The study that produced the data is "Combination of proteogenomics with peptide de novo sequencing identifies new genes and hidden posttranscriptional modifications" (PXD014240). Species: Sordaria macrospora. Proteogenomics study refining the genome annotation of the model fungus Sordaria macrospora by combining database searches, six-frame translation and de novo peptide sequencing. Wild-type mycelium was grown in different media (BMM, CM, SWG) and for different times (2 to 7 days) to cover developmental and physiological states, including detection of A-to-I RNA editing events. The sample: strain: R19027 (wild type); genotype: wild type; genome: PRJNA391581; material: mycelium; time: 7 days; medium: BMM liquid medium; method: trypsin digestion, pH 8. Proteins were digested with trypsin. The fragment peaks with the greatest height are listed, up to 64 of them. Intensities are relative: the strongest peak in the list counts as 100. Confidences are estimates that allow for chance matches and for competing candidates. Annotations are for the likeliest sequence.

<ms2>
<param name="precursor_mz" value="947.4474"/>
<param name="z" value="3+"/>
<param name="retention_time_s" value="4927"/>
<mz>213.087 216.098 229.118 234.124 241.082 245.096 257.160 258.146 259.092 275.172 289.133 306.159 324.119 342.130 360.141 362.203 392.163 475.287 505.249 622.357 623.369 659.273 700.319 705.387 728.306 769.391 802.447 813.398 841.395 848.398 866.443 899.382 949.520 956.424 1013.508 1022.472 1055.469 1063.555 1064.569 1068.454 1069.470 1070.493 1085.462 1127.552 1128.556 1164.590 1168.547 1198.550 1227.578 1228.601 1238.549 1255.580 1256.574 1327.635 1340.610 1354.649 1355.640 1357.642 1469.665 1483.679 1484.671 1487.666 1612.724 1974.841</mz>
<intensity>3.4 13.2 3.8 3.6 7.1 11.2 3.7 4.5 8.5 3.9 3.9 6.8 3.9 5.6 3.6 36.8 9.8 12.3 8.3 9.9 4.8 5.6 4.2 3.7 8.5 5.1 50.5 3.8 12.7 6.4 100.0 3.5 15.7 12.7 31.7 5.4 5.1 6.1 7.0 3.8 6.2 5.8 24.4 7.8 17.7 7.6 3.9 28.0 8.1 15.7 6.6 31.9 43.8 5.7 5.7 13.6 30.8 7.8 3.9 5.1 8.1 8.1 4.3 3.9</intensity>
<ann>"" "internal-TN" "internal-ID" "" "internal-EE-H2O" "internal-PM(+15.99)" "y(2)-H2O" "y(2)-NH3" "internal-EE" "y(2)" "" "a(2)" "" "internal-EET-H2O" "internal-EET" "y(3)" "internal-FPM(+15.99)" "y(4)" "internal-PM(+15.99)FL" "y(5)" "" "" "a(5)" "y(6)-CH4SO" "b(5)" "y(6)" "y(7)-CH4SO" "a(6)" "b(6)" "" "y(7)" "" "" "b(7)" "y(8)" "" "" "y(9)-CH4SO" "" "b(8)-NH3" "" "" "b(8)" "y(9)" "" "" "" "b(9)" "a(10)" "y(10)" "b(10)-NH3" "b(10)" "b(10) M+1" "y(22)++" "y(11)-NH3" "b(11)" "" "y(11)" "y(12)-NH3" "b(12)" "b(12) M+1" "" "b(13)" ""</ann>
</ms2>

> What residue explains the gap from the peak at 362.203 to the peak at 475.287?
gap=113.084; residue=leucine or isoleucine (L/I); residue mass=113.084

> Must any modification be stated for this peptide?
Yes, the following: oxidation on M18.

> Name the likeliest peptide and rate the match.
WFQEHIDELGVEETNFPM(+15.99)FLSQK 99%

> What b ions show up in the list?
b5, b6, b7, b8, b9, b10, b11, b12 and b13.

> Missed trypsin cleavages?
No, none.

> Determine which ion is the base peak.
That peak, m/z 866.443, is y(7): the last 7 residues (PMFLSQK), charge 1+.